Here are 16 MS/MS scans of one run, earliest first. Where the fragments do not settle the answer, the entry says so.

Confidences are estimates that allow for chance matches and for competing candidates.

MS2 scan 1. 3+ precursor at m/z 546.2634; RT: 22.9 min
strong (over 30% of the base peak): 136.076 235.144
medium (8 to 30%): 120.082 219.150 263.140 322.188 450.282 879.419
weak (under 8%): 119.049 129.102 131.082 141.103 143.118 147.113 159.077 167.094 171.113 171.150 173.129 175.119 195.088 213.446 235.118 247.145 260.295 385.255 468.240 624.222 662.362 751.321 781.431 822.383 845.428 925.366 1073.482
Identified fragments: y1 +K (147.11); y3 +FR (450.28); y5 +PD (662.36); y6 +C(+57.02) (822.38); y7 +G (879.42); y9 +GH (1073.48); b2 +YV (263.14); y1-H2O (129.10); a2 (235.14); VA-CO internal (143.12); GH-CO internal (167.09); VA internal (171.11); GH internal (195.09); immonium F (120.08); immonium Y (136.08)
Top hit: YVVAMGHGC(+57.02)PDFRK
Probability: 99%

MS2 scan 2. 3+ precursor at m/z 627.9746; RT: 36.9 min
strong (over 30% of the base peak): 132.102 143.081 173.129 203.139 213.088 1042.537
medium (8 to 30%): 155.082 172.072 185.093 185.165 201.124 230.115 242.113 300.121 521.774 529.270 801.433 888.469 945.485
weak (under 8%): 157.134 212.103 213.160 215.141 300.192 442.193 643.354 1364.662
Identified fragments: y1 +L (132.10); y2 +A (203.14); b2 +AA (143.08); b3 +S (230.12); b5 +PD (442.19); b14 (1364.66); b3-H2O (212.10); SPD internal (300.12)
Top hit: AASPDPEKHFAAAASNGGAL
Probability: 90%

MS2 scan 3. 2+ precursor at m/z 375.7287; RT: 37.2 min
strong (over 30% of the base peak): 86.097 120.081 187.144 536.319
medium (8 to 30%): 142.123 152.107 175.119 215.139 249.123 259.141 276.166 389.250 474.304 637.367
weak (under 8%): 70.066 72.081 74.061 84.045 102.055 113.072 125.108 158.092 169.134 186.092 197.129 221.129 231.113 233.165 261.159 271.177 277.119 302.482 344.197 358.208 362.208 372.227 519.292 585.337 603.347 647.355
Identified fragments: b3 +AAK (271.18); immonium V (72.08); immonium F (120.08)
Top hit: AAKFSVK
Probability: 55%
Competing matches: another sequence or form - 45%

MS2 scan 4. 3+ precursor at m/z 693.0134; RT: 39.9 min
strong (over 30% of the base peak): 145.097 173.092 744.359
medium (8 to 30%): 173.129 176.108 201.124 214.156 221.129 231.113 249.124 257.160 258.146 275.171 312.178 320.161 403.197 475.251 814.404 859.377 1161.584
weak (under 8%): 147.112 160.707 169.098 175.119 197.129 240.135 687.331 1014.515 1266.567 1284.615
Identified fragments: y1 +K (147.11); y2 +Q (275.17); y4 +AE (475.25); y6 +PD (687.33); y7 +G (744.36); y8 +D (859.38); b2 +TA (173.09); b3 +F (320.16); y2-H2O (257.16); y2-NH3 (258.15); b4-H2O (403.20); a2 (145.10); TV-CO internal (173.13); TV internal (201.12); FT-CO internal (221.13); FT-H2O internal (231.11); FT internal (249.12)
Top hit: TAFTVTGDRVAVDGPDAEQK
Probability: 90%

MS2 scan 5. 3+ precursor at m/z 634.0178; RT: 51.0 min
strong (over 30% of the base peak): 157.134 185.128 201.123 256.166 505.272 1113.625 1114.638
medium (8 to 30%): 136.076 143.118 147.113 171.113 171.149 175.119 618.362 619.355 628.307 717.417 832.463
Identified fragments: y1 +R (175.12); y5 (505.27); y6 +L (618.36); y7 +V (717.42); y8 +D (832.46); y11 +PAI (1113.63); b2 +AL (185.13); b3 +A (256.17); a2 (157.13); LG-CO internal (143.12); LG internal (171.11); LS internal (201.12)
Top hit: ALALSGHHPAIDVLGSVSR
Probability: 90%

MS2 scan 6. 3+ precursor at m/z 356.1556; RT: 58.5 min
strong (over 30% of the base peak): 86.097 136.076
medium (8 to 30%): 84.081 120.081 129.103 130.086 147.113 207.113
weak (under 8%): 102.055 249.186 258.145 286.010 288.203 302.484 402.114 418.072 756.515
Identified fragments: immonium E (102.06)
Top hit: TTPSDTTTEN
Probability: 60%
Competing matches: another sequence or form - 40%

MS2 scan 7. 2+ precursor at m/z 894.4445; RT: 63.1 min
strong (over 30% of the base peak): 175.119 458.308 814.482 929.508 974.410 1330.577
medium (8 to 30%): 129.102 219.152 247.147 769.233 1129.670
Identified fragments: y1 +R (175.12); y4 +LLG (458.31); y7 +QLD (814.48); y8 +D (929.51); b8 (974.41); b11 +QLD (1330.58)
Top hit: TEDRELDDQLDLLGR
Probability: 90%

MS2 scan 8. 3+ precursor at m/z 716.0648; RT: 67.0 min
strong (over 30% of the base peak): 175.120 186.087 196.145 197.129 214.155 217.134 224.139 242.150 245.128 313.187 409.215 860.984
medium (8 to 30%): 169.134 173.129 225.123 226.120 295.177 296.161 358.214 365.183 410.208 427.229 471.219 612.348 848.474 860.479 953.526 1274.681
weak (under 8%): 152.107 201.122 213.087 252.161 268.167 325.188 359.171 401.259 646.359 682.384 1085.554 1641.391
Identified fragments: y1 +R (175.12); y6 (612.35); y12++ (646.36); y16++ (860.48); b2 +QL (242.15); b3 +A (313.19); b4 +N (427.23); y8-NH3 (848.47); y12-NH3 (1274.68); b2-H2O (224.14); b2-NH3 (225.12); b3-H2O (295.18); b3-NH3 (296.16); b4-H2O (409.22); b4-NH3 (410.21); a2 (214.16); AN internal (186.09); PD internal (213.09); PF-CO internal (217.13); PF internal (245.13); PFL internal (358.21); NPF internal (359.17)
Top hit: QLANPFLAPDLTPRPAATPR
Probability: 90%

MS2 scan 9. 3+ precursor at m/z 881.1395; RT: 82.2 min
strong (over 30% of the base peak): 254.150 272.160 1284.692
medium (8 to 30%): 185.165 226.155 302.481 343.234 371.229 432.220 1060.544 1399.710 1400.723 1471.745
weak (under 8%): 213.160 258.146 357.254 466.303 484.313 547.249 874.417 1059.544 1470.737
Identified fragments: y4 (432.22); y5 +D (547.25); y11 (1059.54); y13 +PK (1284.69); y14 +D (1399.71); b3 +GTL (272.16); b4 +V (371.23); b5 +L (484.31); b3-H2O (254.15); b5-H2O (466.30); a4 (343.23); LV-CO internal (185.17); LV internal (213.16); PK internal (226.16); SGI internal (258.15); y14 M+1 (1400.72)
Top hit: GTLVLSSGIETLADPKGGSVIVDAADR
Probability: 90%

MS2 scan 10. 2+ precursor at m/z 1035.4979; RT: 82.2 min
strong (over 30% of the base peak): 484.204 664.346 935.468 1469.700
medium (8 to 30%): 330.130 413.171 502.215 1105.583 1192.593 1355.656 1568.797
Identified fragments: y5 (664.35); y8 +PSS (935.47); y10 +GL (1105.58); y11 +S (1192.59); y12 +Y (1355.66); y13 +N (1469.70); y14 +V (1568.80); b3 +DDV (330.13); b5 +AT (502.22); b5-H2O (484.20)
Top hit: DDVATVNYSGLPSSPWYAK
Probability: 90%

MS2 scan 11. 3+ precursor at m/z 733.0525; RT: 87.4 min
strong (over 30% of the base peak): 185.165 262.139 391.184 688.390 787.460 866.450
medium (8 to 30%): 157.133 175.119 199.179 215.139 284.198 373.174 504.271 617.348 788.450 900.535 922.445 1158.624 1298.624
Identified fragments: y2 +DK (262.14); y3 +E (391.18); y4 +I (504.27); y5 +L (617.35); y6 +A (688.39); y7 +V (787.46); y8 +L (900.54); y10 +EE (1158.62); y3-H2O (373.17); b8-H2O (922.45); LVA internal (284.20)
Top hit: LGPHRYESVEELVALIEDK
Probability: 90%

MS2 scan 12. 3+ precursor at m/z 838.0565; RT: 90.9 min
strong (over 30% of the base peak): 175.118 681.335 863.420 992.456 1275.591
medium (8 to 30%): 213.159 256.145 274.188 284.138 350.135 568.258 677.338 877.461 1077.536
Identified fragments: y1 +R (175.12); y5 (677.34); y6 +W (863.42); y7 +E (992.46); y9 +PW (1275.59); b5 (568.26); b6 +L (681.34); b8 +PV (877.46); b10 +AE (1077.54); PW-CO internal (256.15); PW internal (284.14)
Top hit: MLHDALPVAEC(+57.02)PWEWSTQWR
Probability: 90%

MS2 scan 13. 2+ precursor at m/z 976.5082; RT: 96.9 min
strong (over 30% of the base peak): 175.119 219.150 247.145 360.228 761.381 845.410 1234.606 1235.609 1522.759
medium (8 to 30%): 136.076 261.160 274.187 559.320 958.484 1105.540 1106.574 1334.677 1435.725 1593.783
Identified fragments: y1 +R (175.12); y2 +V (274.19); y5 +VGE (559.32); y8 +GND (845.41); y9 +L (958.48); y11 +EF (1234.61); y14++ +STV (761.38); b2 +VF (247.15); b3 +L (360.23); a2 (219.15); FL internal (261.16)
Top hit: VFLASTVEFLGNDVGEVR
Probability: 99%

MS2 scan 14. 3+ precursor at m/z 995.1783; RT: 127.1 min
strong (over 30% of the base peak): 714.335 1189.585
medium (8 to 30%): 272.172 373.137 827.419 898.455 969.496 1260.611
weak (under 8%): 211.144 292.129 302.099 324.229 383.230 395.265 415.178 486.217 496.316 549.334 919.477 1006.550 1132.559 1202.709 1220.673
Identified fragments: y2 +PR (272.17); y6 (714.34); y7 +L (827.42); y8 +A (898.46); y9 +A (969.50); y10 +Y (1132.56); y11 +G (1189.59); y12 +A (1260.61); b4 (383.23); b5 +I (496.32); b6-H2O (549.33); b11-H2O (1006.55); PL internal (211.14); AGY internal (292.13); ADD internal (302.10); PLI internal (324.23); AADD internal (373.14); APLI internal (395.27)
Top hit: TAPLIAGAESITIAADDLAGYAALPC(+57.02)GQPR
Probability: 90%

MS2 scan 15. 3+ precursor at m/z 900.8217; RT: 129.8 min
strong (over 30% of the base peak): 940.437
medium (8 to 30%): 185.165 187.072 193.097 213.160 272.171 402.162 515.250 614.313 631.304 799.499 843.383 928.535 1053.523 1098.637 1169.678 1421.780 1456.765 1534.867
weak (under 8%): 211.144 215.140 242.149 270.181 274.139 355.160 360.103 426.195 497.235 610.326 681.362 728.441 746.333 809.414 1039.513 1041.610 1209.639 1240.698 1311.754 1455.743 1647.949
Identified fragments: y2 +PR (272.17); y5 +ETE (631.30); y6 +D (746.33); y7 +P (843.38); y8 +P (940.44); y9 +L (1053.52); b2 +VL (213.16); b14 (1421.78); b15 +L (1534.87); b16 +L (1647.95); a2 (185.17); LP internal (211.14); GAL internal (242.15)
Top hit: VLLGDLAFLHDVGALLLPPDETEPR
Probability: 90%

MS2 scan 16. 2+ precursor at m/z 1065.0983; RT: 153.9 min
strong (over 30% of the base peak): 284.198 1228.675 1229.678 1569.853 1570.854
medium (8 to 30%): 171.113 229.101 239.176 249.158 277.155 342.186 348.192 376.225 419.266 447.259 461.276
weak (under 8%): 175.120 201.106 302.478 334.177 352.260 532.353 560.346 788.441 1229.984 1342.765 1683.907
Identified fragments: y1 +R (175.12); y12 (1228.68); y15 +PMI (1569.85); b2 +VA (171.11); b3 +I (284.20); b4 +Y (447.26); b5 +L (560.35); b7 +PM (788.44); a4 (419.27); a5 (532.35); LPM internal (342.19); AIY internal (348.19); AIYL internal (461.28); y12 M+1 (1229.68)
Top hit: VAIYLPMIPEAIASMLAVAR
Probability: 65%
Competing matches: VALYLPMIPEAIASMLAVAR - 20%
These differ only by I and L, which have the same mass.

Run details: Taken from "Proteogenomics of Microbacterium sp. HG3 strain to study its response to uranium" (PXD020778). The sample was sourced from Microbacterium sp. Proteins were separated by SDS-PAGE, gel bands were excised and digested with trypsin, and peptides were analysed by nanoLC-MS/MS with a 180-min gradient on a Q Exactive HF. Experimental condition: strain: HG3. The proteins had been digested by trypsin. The mass spectrometer was Q Exactive HF.